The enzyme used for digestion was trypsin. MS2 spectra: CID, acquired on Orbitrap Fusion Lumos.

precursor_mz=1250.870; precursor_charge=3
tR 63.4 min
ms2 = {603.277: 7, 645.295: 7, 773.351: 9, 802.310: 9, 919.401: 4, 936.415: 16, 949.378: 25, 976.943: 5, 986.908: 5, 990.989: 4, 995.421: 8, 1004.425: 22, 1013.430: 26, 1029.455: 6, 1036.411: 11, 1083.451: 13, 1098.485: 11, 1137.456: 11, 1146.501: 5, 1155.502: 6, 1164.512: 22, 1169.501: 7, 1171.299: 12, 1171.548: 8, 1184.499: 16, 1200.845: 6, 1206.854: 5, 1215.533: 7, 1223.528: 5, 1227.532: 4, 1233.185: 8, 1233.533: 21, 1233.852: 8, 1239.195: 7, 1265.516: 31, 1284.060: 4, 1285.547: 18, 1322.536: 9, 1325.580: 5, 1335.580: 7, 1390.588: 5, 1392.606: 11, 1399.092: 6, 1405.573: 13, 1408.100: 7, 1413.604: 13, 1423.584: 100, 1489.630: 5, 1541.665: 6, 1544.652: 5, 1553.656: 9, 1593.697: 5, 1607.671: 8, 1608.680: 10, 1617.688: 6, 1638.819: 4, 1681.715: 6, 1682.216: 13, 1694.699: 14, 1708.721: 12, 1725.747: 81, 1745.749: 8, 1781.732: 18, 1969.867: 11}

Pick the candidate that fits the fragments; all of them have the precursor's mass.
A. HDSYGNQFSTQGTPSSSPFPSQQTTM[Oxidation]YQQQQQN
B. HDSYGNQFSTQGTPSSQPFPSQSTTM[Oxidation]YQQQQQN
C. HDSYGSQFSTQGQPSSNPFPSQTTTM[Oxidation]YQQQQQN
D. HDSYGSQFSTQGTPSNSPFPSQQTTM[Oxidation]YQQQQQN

A

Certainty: 99%
Labelled peaks:
- 645.295: y(5)
- 773.351: y(6)
- 936.415: y(7)
- 1083.451: y(8)
- 1184.499: y(9)
- 1285.547: y(10)
- 1413.604: y(11)
- 1541.665: y(12)
- 1725.747: y(14)
- 1969.867: y(16)
- 802.310: b(7)
- 949.378: b(8)
- 1036.411: b(9)
- 1137.456: b(10)
- 1265.516: b(11)
- 1322.536: b(12)
- 1423.584: b(13)
- 1607.671: b(15)
- 1694.699: b(16)
- 1781.732: b(17)
- 1013.430: b(19)^2
- 1169.501: b(22)^2
- 1233.533: b(23)^2
- 1284.060: b(24)^2
- 1408.100: b(26)^2
- 1489.630: b(27)^2
- 1553.656: b(28)^2
- 1617.688: b(29)^2
- 1681.715: b(30)^2
- 1745.749: b(31)^2
- 1708.721: y(14)-17
- 1405.573: b(13)-18
- 1004.425: b(19)-18^2
- 1325.580: b(25)-18^2
- 1399.092: b(26)-18^2
- 1544.652: b(28)-18^2
- 1608.680: b(29)-18^2
- 603.277: int. PSSSPF
- 1682.216: b(30)^2 M+1